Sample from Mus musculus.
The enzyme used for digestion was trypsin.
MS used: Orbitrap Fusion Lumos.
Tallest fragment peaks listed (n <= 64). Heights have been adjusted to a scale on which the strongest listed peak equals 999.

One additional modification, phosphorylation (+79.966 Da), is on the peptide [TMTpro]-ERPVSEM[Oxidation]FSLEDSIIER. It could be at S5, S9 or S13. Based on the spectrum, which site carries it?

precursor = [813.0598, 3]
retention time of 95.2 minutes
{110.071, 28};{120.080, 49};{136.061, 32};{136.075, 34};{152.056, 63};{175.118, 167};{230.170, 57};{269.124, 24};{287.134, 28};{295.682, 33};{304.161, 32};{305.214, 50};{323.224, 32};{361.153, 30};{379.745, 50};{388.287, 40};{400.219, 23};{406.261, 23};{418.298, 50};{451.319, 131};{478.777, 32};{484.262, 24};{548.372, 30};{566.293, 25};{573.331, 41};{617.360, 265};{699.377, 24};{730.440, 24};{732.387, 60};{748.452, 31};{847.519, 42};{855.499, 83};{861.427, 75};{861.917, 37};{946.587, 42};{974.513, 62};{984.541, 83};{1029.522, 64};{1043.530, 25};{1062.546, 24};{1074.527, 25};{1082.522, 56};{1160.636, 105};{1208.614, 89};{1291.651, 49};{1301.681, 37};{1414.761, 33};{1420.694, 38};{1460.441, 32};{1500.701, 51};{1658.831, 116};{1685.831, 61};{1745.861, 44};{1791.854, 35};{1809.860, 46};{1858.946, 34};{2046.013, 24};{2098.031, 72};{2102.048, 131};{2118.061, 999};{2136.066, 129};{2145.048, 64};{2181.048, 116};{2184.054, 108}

S5 is the modified position, so the peptide reads [TMTpro]-ERPVS[Phospho]EM[Oxidation]FSLEDSIIER. On the basis of b6 at 1082.522 and y10 at 1208.614, the site that fits is S5, not S9. For y5 at 617.360, y7 at 861.427 and y10 at 1208.614, S5 gives a match and placement on S13 gives none.

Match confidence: 0.99
Peak identities: 120.080 imm(F) | 175.118 y1 | 287.134 y2-NH3 | 295.682 b2 2+ | 304.161 y2 | 305.214 cleaved tag | 400.219 y3-NH3 | 406.261 a1 | 566.293 b7-H3PO4 2+ | 573.331 b2-NH3 | 617.360 y5 | 732.387 y6 | 855.499 b5-H3PO4 | 861.427 y7 | 861.917 b12-H3PO4 2+ | 974.513 y8 | 984.541 b6-H3PO4 | 1043.530 y9-H2O | 1082.522 b6 | 1208.614 y10 | 1291.651 y11-CH4SO | 1420.694 y12-CH4SO | 1809.860 b13-H3PO4